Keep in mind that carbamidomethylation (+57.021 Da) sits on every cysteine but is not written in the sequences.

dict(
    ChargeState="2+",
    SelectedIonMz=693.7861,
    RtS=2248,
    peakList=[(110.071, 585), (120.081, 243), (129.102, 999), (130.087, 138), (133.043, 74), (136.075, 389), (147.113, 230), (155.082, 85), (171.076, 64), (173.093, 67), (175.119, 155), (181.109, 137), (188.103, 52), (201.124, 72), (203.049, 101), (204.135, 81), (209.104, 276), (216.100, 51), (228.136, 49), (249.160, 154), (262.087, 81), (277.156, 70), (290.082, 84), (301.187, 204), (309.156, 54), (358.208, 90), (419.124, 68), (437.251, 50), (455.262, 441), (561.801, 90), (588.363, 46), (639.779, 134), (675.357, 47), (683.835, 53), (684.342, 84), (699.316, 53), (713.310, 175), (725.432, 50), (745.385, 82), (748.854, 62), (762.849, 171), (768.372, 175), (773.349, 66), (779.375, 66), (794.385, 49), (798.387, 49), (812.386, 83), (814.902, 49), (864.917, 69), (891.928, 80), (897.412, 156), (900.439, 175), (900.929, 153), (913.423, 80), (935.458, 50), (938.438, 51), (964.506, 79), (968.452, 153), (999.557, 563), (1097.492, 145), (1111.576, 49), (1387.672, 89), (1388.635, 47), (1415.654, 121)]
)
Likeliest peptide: CEEAEGMEYLR
Assignment confidence: 0.99
Other contenders: nothing close
Modified residues: only the fixed ones | Calculated monoisotopic mass: 1385.5592 Da | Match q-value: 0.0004 | Protein's organism: Mus musculus | Neutral mass: 1385.558 Da | Order not fixed by the main ion series: C1-E2, G6-L10
Marked peaks:
  175.119 y1
  768.372 y6
  897.412 y7
  968.452 y8
  1097.492 y9
  290.082 b2
  419.124 b3
  133.043 a1
  262.087 a2
  136.075 immonium Y

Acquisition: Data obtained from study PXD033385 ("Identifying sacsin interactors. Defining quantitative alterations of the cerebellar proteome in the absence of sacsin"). Species in the dataset: Homo sapiens and Mus musculus. Experimental condition: strain: C57BL/6; material: cerebellum; genotype: wild type; extract: whole tissue lysate (8 M urea); method: Orbitrap Exploris 480. The protease used was trypsin. Fragmentation mode: HCD.